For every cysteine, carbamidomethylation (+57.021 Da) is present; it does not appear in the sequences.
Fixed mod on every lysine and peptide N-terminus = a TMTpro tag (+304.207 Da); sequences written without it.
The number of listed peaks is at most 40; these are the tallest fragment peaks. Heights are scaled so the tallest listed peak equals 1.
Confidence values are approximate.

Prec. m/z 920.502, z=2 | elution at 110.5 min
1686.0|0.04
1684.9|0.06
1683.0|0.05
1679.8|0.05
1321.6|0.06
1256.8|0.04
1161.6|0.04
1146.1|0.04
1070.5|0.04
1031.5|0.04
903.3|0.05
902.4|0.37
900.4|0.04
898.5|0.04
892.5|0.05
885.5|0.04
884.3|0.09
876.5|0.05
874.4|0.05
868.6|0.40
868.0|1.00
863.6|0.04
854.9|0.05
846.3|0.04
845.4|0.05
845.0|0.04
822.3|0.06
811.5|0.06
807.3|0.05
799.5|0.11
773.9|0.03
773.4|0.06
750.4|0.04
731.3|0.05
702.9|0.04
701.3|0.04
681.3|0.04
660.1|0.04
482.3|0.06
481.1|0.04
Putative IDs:
- TLCALFAEVLGADR | probable
Mods: only the fixed ones | Formula: C75[13C]7H135N19[15N]2O24S | Bonds covered: 4 of 13 | Protein: Siderophore biosynthesis non-ribosomal peptide synthetase modules, Bacillibactin synthetase component F (KY5_0912, A0A291Q2E3) | Protein positions: 981-994 | Protein's organism: Streptomyces formicae | Neutral mass: 1838.989 Da | Order not fixed by the main ion series: T1-L2, F6-R14
Assigned peaks: 1161.6 y11, 1321.6 y12, 750.4 b4, 863.6 b5, 845.4 b5-H2O

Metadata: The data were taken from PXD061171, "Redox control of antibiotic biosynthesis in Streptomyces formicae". Sampled organism(s): Streptomyces formicae. The sample: material: whole-cell biomass; medium: SFM agar; time: 5 days growth. Proteins were proteolysed with trypsin. For these measurements the instrument was Orbitrap Eclipse and fragmentation was done by CID. Fragment tolerance: 0.5 m/z.